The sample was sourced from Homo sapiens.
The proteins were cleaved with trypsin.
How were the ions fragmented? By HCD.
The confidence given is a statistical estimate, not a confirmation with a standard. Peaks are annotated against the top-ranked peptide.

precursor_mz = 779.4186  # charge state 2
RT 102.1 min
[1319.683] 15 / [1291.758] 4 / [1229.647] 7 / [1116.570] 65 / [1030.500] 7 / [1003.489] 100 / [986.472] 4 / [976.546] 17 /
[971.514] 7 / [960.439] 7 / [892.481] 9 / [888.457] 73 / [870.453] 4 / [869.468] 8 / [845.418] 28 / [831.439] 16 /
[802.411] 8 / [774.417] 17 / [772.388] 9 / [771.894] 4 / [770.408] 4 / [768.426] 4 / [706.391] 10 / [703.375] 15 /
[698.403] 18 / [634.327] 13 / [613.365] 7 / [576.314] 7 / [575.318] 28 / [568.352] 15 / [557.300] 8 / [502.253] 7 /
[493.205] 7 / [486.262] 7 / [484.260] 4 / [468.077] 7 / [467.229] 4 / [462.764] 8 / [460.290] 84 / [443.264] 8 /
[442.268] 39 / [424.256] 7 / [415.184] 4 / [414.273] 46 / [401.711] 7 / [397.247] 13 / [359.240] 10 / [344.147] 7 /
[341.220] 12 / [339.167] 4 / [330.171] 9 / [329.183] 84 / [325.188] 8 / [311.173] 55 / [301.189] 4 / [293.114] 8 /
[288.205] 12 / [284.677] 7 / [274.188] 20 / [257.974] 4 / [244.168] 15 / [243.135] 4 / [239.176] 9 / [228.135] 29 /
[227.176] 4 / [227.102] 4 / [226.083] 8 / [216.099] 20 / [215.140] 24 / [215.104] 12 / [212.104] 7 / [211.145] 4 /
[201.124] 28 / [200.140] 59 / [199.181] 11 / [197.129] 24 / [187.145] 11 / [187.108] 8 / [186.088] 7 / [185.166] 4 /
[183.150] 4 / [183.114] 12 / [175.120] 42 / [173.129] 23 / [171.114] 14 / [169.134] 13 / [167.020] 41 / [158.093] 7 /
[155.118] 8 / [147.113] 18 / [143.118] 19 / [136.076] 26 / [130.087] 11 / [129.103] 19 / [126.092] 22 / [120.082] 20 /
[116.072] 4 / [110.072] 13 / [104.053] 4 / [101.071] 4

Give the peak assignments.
[(175.120, "y1 +R"), (288.205, "y2 +L"), (359.240, "y3 +A"), (460.290, "y4 +T"), (575.318, "y5 +N[+0.9840]"), (703.375, "y6 +Q"), (774.417, "y7 +A"), (831.439, "y8 +G"), (888.457, "y9 +G"), (1003.489, "y10 +D"), (502.253, "y10 2+"), (1116.570, "y11 +L"), (1229.647, "y12 +I"), (215.140, "b2 +LT"), (329.183, "b3 +N"), (442.268, "b4 +I"), (158.093, "y1-NH3"), (443.264, "y4-NH3"), (557.300, "y5-H2O"), (870.453, "y9-H2O"), (197.129, "b2-H2O"), (311.173, "b3-H2O"), (424.256, "b4-H2O"), (187.145, "a2"), (301.189, "a3"), (414.273, "a4"), (770.408, "p-H2O 2+"), (186.088, "int(GGA)"), (199.181, "int(IL-CO)"), (200.140, "int(NI-CO)"), (216.099, "int(TN)"), (227.176, "int(IL)"), (228.135, "int(NI)"), (341.220, "int(NIL)"), (101.071, "immonium Q")]

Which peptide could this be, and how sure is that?
LTNILDGGAQN[+0.9840]TALR
Certainty: confident
Close rivals: none in contention

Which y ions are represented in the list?
y1, y2, y3, y4, y5, y6, y7, y8, y9, y10, y11 and y12.